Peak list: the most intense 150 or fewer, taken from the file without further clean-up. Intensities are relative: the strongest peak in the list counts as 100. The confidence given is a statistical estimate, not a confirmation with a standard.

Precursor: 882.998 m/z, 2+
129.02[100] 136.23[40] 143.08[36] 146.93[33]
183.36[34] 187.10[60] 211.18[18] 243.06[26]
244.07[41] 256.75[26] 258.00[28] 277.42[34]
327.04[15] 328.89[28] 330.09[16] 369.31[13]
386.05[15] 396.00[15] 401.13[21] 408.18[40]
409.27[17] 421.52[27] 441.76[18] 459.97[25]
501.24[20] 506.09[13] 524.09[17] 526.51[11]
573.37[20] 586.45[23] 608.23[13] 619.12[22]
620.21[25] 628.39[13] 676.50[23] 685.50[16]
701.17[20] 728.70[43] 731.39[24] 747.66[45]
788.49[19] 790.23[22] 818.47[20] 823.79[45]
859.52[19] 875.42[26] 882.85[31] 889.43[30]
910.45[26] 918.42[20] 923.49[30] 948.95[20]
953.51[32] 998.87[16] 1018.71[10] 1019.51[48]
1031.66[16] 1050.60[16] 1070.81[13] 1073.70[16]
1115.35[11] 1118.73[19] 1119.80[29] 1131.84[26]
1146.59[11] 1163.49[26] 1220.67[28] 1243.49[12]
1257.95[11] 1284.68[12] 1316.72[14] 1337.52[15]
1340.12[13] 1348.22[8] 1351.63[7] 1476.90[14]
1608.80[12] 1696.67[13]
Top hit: GEAFTLKATVLNYLPK
Conf.: confident, 99%
Mods: none
Monoisotopic mass: 1763.9822 Da
Matched intensity: 26%
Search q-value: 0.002
Protein match: Alpha-2-macroglobulin (A2M, Q7SIH1)
Position in protein: 807-822
Neutral mass: 1763.981 Da
Residues whose order the peaks leave open: G1-E2, F4-T5, K7-A8, T9-L11, N12-L14
Ion assignments:
129.02: y1-H2O
187.10: b2
747.66: y6 or b7
244.07: y2
136.23: imm Y
146.93: y1
258.00: b3
1131.84: b11
619.12: b6
790.23: y14++
818.47: b8
506.09: b5
1146.59: y10
1018.71: y9 or b10

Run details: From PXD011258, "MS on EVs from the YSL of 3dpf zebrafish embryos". The sample was obtained from Danio rerio. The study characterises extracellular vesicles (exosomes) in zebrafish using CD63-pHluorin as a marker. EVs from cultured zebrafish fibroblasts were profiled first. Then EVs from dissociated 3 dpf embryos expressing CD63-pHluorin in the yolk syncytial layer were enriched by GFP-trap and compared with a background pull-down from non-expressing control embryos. Proteolysis was carried out with trypsin. Instrument used: LTQ Orbitrap. Fragmentation used: HCD. Fragment tolerance: 0.5 m/z.